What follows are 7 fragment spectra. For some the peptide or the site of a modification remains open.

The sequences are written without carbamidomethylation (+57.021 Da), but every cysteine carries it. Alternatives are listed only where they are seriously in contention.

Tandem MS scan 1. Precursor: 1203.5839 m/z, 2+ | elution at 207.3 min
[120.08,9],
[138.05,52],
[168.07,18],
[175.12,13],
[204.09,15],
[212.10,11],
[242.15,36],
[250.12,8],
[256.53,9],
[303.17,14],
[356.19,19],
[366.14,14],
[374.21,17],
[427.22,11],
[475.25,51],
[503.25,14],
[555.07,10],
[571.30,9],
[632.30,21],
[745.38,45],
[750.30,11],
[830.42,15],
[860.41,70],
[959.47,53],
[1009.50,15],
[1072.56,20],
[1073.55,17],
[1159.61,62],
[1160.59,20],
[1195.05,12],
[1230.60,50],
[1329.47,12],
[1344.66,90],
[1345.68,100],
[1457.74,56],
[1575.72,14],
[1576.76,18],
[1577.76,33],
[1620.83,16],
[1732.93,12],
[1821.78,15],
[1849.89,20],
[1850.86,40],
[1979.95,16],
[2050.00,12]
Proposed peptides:
  LQNAENDYINASLVDIEEAQR selected as M+1 (probable, 90%)
Monoisotopic mass: 2404.1506 Da
Source protein: Tyrosine-protein phosphatase non-receptor type 2 (PTPN2, P17706)
Position in protein: 61-81
Marked peaks: 175.12 y1; 242.15 b2; 303.17 y2; 356.19 b3; 374.21 y3; 427.22 b4; 503.25 y4; 571.30 y10-H2O 2+; 632.30 y5; 745.38 y6; 860.41 y7; 959.47 y8; 1072.56 y9; 1159.61 y10; 1230.60 y11; 1344.66 y12; 1345.68 y12 iso1; 1457.74 y13; 1620.83 y14; 1849.89 y16; 2050.00 y18

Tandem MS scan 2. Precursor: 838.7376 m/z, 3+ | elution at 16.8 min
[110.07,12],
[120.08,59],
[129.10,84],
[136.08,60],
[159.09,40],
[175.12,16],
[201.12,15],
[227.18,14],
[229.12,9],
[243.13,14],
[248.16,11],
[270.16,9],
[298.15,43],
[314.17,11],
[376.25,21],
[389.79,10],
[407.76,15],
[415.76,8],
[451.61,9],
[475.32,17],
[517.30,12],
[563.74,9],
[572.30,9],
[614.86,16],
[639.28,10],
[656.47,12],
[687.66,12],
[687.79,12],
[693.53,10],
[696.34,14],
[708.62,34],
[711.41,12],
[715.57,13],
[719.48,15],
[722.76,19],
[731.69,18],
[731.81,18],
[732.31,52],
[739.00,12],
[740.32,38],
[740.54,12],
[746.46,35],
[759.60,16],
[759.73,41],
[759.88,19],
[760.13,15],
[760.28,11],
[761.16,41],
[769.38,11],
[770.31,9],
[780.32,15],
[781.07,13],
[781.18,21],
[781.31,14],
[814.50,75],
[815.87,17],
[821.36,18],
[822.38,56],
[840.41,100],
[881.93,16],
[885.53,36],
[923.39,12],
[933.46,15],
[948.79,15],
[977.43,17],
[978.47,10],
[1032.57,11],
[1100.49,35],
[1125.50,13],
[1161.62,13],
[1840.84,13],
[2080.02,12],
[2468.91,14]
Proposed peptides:
  WKAANDAGYFNDEM[Oxidation]APIEVKTK (probable, 90%)
Monoisotopic mass: 2513.1897 Da
Source protein: 3-ketoacyl-CoA thiolase, mitochondrial (ACAA2, P42765)
Position in protein: 190-211
Marked peaks: 120.08 imm(F); 129.10 y1-H2O; 136.08 imm(Y); 159.09 imm(W); 248.16 y2; 298.15 b2-NH3; 376.25 y3; 407.76 y7 2+; 475.32 y4; 572.30 y10-H2O 2+; 769.38 y13 2+; 814.50 y7; 885.53 y8; 977.43 b9; 1032.57 y9; 1100.49 y20 2+; 1125.50 b20-NH3 2+; 1161.62 y10

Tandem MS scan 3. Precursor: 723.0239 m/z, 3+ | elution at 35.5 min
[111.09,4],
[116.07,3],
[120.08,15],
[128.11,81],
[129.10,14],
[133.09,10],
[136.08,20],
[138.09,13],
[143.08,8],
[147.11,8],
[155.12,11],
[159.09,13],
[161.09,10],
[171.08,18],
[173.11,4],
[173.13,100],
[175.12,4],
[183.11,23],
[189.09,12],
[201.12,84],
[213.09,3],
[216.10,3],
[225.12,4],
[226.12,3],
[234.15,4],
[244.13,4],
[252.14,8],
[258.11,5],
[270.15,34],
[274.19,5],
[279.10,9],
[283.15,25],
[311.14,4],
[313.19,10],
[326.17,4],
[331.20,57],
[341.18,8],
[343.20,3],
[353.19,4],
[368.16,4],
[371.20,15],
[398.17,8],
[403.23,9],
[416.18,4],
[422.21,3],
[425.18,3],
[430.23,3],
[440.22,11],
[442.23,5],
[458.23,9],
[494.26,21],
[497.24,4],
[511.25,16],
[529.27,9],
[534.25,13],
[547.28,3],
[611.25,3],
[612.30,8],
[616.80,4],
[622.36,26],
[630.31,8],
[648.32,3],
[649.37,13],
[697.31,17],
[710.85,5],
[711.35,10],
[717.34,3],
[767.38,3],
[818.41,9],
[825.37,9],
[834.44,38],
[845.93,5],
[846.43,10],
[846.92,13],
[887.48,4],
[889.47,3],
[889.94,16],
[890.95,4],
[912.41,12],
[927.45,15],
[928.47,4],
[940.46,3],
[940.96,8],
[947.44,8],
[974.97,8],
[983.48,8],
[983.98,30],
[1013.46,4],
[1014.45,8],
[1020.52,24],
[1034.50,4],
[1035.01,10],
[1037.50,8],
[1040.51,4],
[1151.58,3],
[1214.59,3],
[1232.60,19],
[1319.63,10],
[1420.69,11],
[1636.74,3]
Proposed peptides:
  VTSTSGTITSPN[Deamidated]WPDKYPSK (secure, 99%)
Monoisotopic mass: 2166.0481 Da
Source protein: Bone morphogenetic protein 1 (BMP1, P13497)
Position in protein: 751-770
Marked peaks: 129.10 y1-H2O; 136.08 imm(Y); 147.11 y1; 159.09 imm(W); 161.09 int TS-CO; 171.08 int TS-H2O; 173.13 a2; 183.11 b2-H2O; 189.09 int TS; 201.12 b2; 213.09 int PN[Deamidated]; 234.15 y2; 244.13 int DK; 270.15 b3-H2O; 313.19 y3-H2O; 331.20 y3; 341.18 int PDK; 371.20 b4-H2O; 458.23 b5-H2O; 494.26 y4; 611.25 int PN[Deamidated]WPD; 616.80 y10 2+; 622.36 y5; 710.85 y12 2+; 717.34 prec-NH3 3+; 767.38 y13 2+; 834.44 y7; 846.43 y15 2+; 846.92 y15 2+ iso1; 889.94 y16 2+; 940.46 y17 2+; 940.96 y17 2+ iso1; 974.97 y18-H2O 2+; 983.98 y18 2+; 1020.52 y8; 1034.50 y19 2+; 1214.59 y10-H2O; 1232.60 y10; 1319.63 y11; 1420.69 y12

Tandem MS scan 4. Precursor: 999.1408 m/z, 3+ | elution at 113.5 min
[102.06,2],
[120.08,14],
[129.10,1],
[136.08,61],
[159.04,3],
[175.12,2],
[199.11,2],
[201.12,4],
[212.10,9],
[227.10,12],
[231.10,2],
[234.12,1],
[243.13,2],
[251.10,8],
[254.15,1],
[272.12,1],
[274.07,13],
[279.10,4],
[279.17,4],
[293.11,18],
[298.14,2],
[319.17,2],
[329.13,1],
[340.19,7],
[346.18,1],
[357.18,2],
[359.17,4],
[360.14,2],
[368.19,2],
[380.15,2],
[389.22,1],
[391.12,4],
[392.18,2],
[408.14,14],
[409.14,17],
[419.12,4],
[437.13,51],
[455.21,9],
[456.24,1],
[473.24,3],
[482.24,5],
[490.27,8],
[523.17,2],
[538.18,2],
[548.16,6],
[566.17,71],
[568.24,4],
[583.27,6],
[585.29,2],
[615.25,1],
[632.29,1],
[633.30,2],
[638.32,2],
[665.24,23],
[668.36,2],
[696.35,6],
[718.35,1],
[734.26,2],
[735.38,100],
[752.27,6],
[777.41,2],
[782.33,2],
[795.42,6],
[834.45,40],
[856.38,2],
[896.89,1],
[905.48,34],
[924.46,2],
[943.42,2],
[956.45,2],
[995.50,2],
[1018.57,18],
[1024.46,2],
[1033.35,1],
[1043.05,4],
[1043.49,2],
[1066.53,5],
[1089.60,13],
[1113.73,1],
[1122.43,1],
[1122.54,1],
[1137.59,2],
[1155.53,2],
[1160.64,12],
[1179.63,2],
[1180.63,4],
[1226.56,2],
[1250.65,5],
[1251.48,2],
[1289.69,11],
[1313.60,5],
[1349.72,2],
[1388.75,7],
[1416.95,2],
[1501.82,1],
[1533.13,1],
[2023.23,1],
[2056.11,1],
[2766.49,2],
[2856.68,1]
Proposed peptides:
  [Carbamyl]-DDYEVSCPELDQLVEAALAVPGVYGSR (secure, 99%)
Monoisotopic mass: 2994.3917 Da
Source protein: Galactokinase (GALK1, P51570)
Position in protein: 316-342
Marked peaks: 102.06 imm(E); 136.08 imm(Y); 159.04 b1; 175.12 y1; 199.11 int PE-CO; 227.10 int PE; 243.13 int EL; 251.10 int DY-CO; 254.15 int VPG; 272.12 int EAA; 274.07 b2; 279.10 int DY; 293.11 int YE; 319.17 y3; 340.19 int PEL; 357.18 int LDQ; 368.19 y7 2+; 392.18 int YEV; 408.14 int DYE; 409.14 a3; 419.12 b3-H2O; 437.13 b3; 455.21 int PELD; 456.24 int DQLV; 482.24 y4; 538.18 a4; 548.16 b4-H2O; 566.17 b4; 583.27 int PELDQ; 638.32 y6; 665.24 b5; 696.35 int PELDQL; 718.35 y7-NH3; 734.26 b6-H2O; 735.38 y7; 752.27 b6; 834.45 y8; 905.48 y9; 1018.57 y10; 1089.60 y11; 1160.64 y12; 1251.48 b10; 1289.69 y13; 1388.75 y14

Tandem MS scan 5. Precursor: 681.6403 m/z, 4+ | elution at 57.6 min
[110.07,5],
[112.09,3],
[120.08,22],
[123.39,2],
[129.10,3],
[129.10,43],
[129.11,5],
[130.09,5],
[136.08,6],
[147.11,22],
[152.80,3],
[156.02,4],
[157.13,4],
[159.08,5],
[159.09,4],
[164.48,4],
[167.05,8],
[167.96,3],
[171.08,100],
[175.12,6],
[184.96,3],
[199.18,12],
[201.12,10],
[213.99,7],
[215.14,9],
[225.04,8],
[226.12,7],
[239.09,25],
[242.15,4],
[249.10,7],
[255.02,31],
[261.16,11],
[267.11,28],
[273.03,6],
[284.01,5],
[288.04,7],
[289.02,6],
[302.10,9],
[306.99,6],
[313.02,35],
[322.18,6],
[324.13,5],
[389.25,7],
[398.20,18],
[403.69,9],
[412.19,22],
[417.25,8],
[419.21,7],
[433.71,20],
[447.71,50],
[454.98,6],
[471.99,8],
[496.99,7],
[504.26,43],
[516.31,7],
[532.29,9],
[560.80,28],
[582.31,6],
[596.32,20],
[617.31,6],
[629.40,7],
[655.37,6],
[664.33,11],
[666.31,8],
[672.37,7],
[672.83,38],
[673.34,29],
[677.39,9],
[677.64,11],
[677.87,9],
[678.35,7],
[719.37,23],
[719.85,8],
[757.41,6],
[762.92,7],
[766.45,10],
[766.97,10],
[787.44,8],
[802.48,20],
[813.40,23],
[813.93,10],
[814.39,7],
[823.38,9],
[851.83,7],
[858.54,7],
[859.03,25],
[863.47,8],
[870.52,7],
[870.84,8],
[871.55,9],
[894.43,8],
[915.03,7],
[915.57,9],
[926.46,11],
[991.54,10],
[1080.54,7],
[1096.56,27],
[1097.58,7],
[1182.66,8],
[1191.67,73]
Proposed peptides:
  NGQTREHALLAYTLGVKQ[Deamidated]LIVGVNK (favoured, 75%)
  NGQTREHALLAYTLGVKQLIVGVNK selected as M+1 (outside chance, 10%)
Deamidation and a 13C precursor both add about 1 Da.
Marked peaks under the best match: 110.07 imm(H); 112.09 imm(R-NH3); 129.10 y1-H2O; 130.09 y1-NH3; 136.08 imm(Y); 147.11 y1; 261.16 y2; 412.19 b7 2+; 417.25 y4; 447.71 b8 2+; 504.26 b9 2+; 516.31 y5; 560.80 b10 2+; 596.32 b11 2+; 629.40 y6; 677.39 prec-NH3 4+; 677.64 prec-NH3 4+ iso1; 719.37 b13-H2O 2+; 719.85 b13-NH3 2+; 766.97 y14 2+; 802.48 y15 2+; 823.38 b7; 859.03 y16 2+; 871.55 y8; 894.43 b8; 915.57 y17 2+; 991.54 b18 2+; 1182.66 b22 2+

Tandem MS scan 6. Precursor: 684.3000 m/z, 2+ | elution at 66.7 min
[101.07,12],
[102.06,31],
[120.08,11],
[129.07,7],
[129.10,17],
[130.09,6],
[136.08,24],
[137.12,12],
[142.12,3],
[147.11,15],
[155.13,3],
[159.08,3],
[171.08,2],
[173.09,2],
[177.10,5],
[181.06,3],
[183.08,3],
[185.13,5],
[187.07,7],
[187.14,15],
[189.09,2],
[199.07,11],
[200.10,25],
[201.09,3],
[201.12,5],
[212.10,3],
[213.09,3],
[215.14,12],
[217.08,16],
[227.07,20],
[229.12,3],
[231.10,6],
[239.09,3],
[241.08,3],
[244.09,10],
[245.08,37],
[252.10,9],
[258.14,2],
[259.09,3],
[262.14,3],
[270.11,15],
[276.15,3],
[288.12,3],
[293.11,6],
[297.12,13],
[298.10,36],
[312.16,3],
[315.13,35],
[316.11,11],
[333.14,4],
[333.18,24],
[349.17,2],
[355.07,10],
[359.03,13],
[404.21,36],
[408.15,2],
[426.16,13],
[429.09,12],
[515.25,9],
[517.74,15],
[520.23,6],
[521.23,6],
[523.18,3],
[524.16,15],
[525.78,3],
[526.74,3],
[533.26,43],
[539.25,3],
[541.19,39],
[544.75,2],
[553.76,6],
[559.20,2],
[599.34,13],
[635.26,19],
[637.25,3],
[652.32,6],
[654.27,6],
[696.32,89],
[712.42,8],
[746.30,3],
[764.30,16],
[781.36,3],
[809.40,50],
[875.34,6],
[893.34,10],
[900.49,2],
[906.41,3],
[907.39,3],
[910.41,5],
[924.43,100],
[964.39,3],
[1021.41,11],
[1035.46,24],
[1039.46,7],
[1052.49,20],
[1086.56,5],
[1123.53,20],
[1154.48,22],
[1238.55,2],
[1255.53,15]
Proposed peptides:
  Q[Deamidated]DAQDLYEAGEK (secure, 99%)
Monoisotopic mass: 1366.5889 Da
Source protein: Annexin A4 (ANXA4, P09525)
Position in protein: 173-184
Marked peaks: 101.07 imm(Q); 102.06 a1; 129.07 int AG; 129.10 y1-H2O; 130.09 y1-NH3; 136.08 imm(Y); 147.11 y1; 159.08 int DA-CO; 173.09 int EA-CO; 183.08 int EA-H2O; 187.07 int DA; 200.10 int AQ; 201.09 int EA; 201.12 int DL-CO; 217.08 a2; 227.07 b2-H2O; 229.12 int DL; 244.09 int QD; 245.08 b2; 258.14 y2-H2O; 276.15 y2; 288.12 a3; 293.11 int YE; 298.10 b3-H2O; 315.13 int DAQ; 316.11 b3; 333.18 y3; 404.21 y4; 426.16 b4-H2O; 515.25 y5-H2O; 517.74 y9-H2O 2+; 521.23 int DLYE; 526.74 y9 2+; 533.26 y5; 541.19 b5-H2O; 553.76 y10-NH3 2+; 559.20 b5; 654.27 b6-H2O; 696.32 y6; 809.40 y7; 907.39 y8-NH3; 924.43 y8; 964.39 b8; 1035.46 y9-NH3; 1052.49 y9; 1123.53 y10; 1238.55 y11

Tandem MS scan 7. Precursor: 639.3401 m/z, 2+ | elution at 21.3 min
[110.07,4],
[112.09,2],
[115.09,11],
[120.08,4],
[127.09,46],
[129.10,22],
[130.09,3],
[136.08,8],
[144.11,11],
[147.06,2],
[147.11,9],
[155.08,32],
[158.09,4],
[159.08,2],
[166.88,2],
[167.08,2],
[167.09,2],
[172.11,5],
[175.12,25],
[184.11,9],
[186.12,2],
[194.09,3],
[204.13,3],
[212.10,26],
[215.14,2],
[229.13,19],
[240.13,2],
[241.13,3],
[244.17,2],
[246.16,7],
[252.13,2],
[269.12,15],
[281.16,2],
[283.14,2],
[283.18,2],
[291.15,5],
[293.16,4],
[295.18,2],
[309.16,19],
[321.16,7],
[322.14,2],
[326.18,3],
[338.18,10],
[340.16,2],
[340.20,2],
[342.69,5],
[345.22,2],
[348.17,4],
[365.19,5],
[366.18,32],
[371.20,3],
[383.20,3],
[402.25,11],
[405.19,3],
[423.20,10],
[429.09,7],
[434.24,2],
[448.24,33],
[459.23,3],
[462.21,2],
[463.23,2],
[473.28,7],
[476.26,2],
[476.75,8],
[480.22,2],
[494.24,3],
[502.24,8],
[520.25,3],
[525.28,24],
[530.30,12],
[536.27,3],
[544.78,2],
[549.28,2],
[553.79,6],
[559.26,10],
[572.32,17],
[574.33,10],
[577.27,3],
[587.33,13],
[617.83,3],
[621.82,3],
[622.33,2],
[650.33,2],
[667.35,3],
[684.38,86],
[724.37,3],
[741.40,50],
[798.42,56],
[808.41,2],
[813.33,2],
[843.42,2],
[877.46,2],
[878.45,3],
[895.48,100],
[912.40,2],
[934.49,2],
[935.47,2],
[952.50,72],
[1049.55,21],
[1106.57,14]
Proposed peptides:
  [Carbamyl]-KGPGPGGPGGAGVAR (secure, 99%)
Monoisotopic mass: 1276.6636 Da
Source protein: Neurogranin (NRGN, Q92686)
Position in protein: 54-68
Marked peaks: 112.09 imm(R-NH3); 127.09 int GP-CO; 144.11 a1; 155.08 int GP; 158.09 y1-NH3; 172.11 b1; 175.12 y1; 212.10 b2-NH3; 229.13 b2; 246.16 y2; 252.13 int PGP; 269.12 int GPGG; 283.14 int PGGA; 309.16 b3-NH3; 326.18 b3; 340.16 int PGGAG; 342.69 y8 2+; 345.22 y3; 365.19 b4-H2O; 366.18 b4-NH3; 371.20 y9 2+; 383.20 b4; 402.25 y4; 423.20 int PGGPGG; 448.24 y11 2+; 463.23 b5-NH3; 473.28 y5; 476.75 y12 2+; 520.25 b6-NH3; 525.28 y13 2+; 530.30 y6; 553.79 y14 2+; 577.27 b7-NH3; 587.33 y7; 667.35 y8-NH3; 684.38 y8; 724.37 y9-NH3; 741.40 y9; 798.42 y10; 878.45 y11-NH3; 895.48 y11; 935.47 y12-NH3; 952.50 y12; 1049.55 y13; 1106.57 y14

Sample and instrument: Biological source: Homo sapiens. Protein digestion was performed with trypsin. Fragmentation by HCD.